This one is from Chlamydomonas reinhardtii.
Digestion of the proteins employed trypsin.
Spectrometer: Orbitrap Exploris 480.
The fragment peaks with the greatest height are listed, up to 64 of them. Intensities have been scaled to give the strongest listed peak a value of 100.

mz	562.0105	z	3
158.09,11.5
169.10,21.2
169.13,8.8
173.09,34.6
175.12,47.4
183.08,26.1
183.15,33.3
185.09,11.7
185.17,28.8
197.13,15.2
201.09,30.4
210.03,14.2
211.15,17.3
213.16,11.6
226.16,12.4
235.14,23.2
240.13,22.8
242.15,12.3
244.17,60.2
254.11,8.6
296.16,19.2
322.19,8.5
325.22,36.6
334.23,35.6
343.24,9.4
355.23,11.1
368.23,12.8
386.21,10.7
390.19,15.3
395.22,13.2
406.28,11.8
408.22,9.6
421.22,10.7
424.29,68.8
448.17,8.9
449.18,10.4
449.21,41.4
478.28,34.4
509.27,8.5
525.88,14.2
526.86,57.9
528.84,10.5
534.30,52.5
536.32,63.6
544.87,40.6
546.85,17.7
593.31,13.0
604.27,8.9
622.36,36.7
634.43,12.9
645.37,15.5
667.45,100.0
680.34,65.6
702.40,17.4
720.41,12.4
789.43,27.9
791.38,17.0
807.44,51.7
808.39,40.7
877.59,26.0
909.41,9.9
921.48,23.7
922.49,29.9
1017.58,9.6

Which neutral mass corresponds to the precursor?
Subtract 1.00728 from the m/z and multiply the result by 3: 1683.010 Da.

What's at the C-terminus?
Lysine, K.

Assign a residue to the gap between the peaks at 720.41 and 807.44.
The peaks are 87.03 apart, matching serine (S) with residue mass 87.03.

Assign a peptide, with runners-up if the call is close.
  KPAAPAPSSPLPVKVPK [high, 99%]

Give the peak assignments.
y6: 667.45
internal-PVKV: 424.29
b6: 536.32
y2: 244.17
b9: 807.44
y3-18: 325.22
y6^2: 334.23
b9-18: 789.43
y8: 877.59
internal-PAA: 240.13
b8-18: 702.40
b9-18^2: 395.22
internal-PLPVKV: 634.43
b4: 368.23
b2: 226.16
b8: 720.41
internal-PAAPA: 408.22
b11: 1017.58
y3: 343.24

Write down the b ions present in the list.
b2, b4, b6, b8, b9 and b11.

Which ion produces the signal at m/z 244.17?
Assignment for m/z 244.17: y2, i.e. the last 2 residues (PK), charge 1+.

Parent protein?
Uncharacterized protein (CHLRE_03g164000v5, A8IFN3), residues 106 to 122.

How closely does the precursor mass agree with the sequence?
A theoretical m/z of 562.0101 puts the error at +0.8 ppm.